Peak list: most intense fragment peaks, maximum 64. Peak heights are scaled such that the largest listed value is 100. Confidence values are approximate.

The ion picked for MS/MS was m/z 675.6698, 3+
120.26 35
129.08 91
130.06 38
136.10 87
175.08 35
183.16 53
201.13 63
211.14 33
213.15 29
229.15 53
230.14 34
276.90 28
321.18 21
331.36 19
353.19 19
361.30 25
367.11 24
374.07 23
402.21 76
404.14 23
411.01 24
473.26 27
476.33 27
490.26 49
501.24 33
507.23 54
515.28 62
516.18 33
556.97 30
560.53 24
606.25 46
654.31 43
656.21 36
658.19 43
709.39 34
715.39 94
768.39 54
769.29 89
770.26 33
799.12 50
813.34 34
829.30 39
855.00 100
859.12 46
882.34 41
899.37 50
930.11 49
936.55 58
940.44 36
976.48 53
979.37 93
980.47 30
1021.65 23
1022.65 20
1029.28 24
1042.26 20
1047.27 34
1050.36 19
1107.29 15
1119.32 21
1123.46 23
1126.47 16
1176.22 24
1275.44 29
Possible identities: {"KYSQFMNFPIYVWSSK": "99%"}
PTMs: none; Molecular formula: C98H137N21O24S; Theoretical neutral mass: 2023.9866 Da; Precursor error: +0.5 ppm; Matched intensity: 30%; Cleavages seen: 8 of 15; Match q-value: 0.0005; Order not shown by the fragments: K1-F5, M6-N7, V12-W13
Fragment assignments:
m/z 129.08: y(1)-H2O
m/z 136.10: Y immonium
m/z 321.18: y(3)
m/z 490.26: y(8)++
m/z 507.23: y(4) or b(4)
m/z 606.25: y(5)
m/z 654.31: b(5)
m/z 769.29: y(6)
m/z 770.26: y(6) iso1
m/z 882.34: y(7)
m/z 899.37: b(7)
m/z 940.44: b(15)++
m/z 979.37: y(8)
m/z 980.47: y(8) iso1
m/z 1126.47: y(9)

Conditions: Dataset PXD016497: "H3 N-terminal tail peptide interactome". Taxonomy: Xenopus laevis. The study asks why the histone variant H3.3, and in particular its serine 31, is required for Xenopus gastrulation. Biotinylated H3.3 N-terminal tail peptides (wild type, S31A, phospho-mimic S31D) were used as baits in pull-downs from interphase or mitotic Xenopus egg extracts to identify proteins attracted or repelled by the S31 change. Conditions of this sample: material: egg extract; extract: biotinylated H3.3 N-terminal tail peptide pull-down, streptavidin beads. Proteins were cut into peptides with trypsin. MS2 spectra: HCD, acquired on Orbitrap Fusion. Fragment m/z values are accurate only to about 0.5.